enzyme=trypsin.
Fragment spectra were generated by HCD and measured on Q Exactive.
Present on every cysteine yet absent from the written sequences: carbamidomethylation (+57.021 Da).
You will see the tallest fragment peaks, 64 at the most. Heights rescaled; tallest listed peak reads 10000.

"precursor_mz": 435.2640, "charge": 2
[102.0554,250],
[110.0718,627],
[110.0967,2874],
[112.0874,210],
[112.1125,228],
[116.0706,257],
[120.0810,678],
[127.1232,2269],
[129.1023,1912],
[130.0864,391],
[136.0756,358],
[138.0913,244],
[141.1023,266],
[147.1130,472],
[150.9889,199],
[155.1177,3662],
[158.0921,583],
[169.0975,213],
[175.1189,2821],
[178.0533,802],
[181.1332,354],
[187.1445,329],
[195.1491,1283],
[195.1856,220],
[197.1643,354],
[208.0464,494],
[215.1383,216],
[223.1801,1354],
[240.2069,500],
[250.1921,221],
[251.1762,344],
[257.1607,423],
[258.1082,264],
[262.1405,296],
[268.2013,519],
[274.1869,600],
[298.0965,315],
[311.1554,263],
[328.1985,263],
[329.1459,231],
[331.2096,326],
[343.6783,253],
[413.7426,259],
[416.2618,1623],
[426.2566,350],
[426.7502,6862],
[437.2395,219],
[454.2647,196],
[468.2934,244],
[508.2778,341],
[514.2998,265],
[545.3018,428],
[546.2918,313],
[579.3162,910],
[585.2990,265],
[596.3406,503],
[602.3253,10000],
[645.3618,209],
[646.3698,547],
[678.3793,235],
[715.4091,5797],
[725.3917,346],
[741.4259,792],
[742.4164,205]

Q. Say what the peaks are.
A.
* 102.0554 = imm(E)
* 112.0874 = imm(R-NH3)
* 127.1232 = a_1
* 155.1177 = b_1
* 158.0921 = y_1-NH3
* 175.1189 = y_1
* 240.2069 = a_2
* 250.1921 = b_2-H2O
* 251.1762 = b_2-NH3
* 257.1607 = y_2-NH3
* 258.1082 = int. GEA
* 268.2013 = b_2
* 274.1869 = y_2
* 328.1985 = y_3-NH3
* 329.1459 = int. GEAA
* 416.2618 = y_4
* 426.2566 = p-H2O++
* 426.7502 = p-NH3++
* 437.2395 = b_4-NH3
* 454.2647 = b_4
* 508.2778 = b_5-NH3
* 545.3018 = y_5
* 579.3162 = b_6-NH3
* 585.2990 = y_6-NH3
* 596.3406 = b_6
* 602.3253 = y_6
* 678.3793 = b_7-NH3
* 715.4091 = y_7

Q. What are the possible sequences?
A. (+26)-KLGEAAVR (90%)